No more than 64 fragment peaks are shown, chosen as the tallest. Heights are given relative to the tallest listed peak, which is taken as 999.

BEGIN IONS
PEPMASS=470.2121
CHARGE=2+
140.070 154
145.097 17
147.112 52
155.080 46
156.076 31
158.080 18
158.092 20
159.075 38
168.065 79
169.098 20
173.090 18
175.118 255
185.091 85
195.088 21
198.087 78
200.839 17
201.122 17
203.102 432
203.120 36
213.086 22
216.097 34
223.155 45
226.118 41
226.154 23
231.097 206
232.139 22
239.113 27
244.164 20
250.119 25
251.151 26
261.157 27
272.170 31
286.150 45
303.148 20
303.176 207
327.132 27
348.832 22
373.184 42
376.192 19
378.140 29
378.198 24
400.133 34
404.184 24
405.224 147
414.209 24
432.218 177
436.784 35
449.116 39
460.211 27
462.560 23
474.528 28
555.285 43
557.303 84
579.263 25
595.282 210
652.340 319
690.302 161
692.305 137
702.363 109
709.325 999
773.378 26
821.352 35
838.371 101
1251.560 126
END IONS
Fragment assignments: 175.118 is y1 | 303.176 is y2 | 432.218 is y3 | 595.282 is y4 | 709.325 is y5 | 838.371 is y6 | 231.097 is b2 | 158.092 is y1-NH3 | 286.150 is y2-NH3 | 414.209 is y3-H2O | 213.086 is b2-H2O | 327.132 is b3-H2O | 203.102 is a2
Interpretation: TENYEQR
P(correct): 0.99
Calculated mass: 938.4094 Da
Precursor mass error: +0.3 ppm
Matched intensity: 51%
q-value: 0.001
Taxon: Homo sapiens
Residues whose order the peaks leave open: none

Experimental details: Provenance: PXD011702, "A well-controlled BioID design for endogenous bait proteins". Organism: Homo sapiens. Sample conditions: strain: HCT116; material: cells; treatment: doxorubicin and biotin; dose: doxorubicin 1 µM; biotin 50 µM; time: 24 h; medium: McCoy's 5A with dialyzed FBS; extract: streptavidin enrichment of biotinylated proteins. The peptides result from digestion with trypsin. Instrument: Q Exactive. Fragments with a clear isotope pattern were recalculated as singly charged ions.